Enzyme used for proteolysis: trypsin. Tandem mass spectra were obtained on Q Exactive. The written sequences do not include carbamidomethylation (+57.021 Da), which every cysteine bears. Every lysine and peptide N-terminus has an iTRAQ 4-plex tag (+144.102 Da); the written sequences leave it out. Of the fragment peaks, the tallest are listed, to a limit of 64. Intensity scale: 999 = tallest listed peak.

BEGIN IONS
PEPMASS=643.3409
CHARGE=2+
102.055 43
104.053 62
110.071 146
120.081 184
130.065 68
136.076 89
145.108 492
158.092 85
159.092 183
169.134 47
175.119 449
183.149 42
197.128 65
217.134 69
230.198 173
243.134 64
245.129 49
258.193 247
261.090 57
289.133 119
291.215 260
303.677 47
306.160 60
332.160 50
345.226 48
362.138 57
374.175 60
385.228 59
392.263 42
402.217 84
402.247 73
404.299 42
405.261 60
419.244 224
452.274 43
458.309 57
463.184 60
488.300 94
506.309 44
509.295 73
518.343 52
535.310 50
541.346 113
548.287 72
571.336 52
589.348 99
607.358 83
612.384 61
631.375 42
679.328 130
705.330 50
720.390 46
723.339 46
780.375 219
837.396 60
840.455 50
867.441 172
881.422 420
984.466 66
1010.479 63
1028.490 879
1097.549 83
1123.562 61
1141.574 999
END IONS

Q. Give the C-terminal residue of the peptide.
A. Arginine, symbol R.

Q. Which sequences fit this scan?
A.
#1 LFTTMELMR | very strong

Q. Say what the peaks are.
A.
  102.055 imm E
  104.053 imm M
  120.081 imm F
  145.108 intact tag
  158.092 y(1)-NH3
  175.119 y(1)
  230.198 a(1)
  243.134 internal-EL
  258.193 b(1)
  261.090 internal-ME
  289.133 y(2)-NH3
  306.160 y(2)
  362.138 internal-TME
  374.175 internal-MEL
  402.217 y(3)-NH3
  405.261 b(2)
  419.244 y(3)
  463.184 internal-TTME
  488.300 b(3)-H2O
  506.309 b(3)
  548.287 y(4)
  589.348 b(4)-H2O
  607.358 b(4)
  679.328 y(5)
  720.390 b(5)-H2O
  780.375 y(6)
  867.441 b(6)
  881.422 y(7)
  1010.479 y(8)-H2O
  1028.490 y(8)

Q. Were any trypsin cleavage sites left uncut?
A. No.